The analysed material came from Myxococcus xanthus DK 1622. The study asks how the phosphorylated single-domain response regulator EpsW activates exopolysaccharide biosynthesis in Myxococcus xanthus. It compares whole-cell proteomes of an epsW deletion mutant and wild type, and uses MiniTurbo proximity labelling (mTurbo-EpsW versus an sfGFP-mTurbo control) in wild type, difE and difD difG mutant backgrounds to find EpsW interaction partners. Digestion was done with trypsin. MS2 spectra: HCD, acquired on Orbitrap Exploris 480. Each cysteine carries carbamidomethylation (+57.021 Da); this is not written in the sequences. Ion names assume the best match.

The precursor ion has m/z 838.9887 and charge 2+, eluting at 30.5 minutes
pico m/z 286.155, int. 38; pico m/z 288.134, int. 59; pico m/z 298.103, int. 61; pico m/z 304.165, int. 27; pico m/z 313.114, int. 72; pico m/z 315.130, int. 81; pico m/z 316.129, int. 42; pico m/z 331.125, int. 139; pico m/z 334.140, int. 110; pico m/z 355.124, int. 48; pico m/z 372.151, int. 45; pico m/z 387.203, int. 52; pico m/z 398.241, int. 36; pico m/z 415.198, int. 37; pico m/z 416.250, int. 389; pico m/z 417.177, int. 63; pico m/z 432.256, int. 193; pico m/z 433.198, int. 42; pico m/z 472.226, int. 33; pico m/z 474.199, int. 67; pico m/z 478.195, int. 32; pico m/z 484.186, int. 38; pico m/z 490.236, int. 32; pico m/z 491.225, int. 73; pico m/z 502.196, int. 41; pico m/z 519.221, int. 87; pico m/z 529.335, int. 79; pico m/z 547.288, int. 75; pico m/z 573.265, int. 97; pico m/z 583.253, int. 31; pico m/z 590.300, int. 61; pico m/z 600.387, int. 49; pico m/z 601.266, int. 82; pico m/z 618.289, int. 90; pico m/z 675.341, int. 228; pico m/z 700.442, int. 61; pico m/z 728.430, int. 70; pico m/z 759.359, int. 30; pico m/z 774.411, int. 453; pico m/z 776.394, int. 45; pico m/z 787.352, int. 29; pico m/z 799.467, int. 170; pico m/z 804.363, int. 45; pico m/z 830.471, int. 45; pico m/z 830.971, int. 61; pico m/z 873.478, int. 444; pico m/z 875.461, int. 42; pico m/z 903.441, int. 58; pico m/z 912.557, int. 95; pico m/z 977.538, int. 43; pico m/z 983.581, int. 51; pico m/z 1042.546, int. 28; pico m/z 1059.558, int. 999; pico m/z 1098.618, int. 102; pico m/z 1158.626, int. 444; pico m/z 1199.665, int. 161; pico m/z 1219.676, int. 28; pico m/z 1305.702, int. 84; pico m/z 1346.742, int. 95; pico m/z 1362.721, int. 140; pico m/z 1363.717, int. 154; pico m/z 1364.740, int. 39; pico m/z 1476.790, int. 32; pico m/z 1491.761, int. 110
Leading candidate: unknown
Neutral mass: 1675.963 Da
A peptide near this m/z would explain some peaks: NSEFTDALAQALPTAK [z=2] - 331.125: b3; 416.250: y4; 478.195: b4; 529.335: y5; 728.430: y7; 799.467: y8; 912.557: y9; 1098.618: y11; 1199.665: y12